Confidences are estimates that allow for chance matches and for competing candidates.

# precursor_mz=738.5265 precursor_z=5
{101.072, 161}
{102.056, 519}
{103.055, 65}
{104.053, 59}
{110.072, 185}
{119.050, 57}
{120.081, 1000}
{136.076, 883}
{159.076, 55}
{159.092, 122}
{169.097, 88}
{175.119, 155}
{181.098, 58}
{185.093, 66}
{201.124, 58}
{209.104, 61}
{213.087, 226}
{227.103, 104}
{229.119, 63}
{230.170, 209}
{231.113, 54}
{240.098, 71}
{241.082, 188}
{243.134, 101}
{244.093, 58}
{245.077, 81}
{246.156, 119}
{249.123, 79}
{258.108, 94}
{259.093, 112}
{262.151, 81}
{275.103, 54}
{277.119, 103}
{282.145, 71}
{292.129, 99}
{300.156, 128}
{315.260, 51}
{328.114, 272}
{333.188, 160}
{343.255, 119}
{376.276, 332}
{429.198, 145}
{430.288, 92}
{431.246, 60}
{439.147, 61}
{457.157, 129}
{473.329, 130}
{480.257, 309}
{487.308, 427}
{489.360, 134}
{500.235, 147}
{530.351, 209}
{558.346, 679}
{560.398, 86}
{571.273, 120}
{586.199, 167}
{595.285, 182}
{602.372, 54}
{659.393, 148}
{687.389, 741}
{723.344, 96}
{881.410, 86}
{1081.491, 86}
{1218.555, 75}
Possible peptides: no reliable match

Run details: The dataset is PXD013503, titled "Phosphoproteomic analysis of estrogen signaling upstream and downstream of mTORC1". In terms of species, the sample is from Homo sapiens. Recorded for this sample: strain: MCF-7; material: cells; mixed conditions: estrogen; estrogen plus rapamycin. Spectra were acquired on Q Exactive.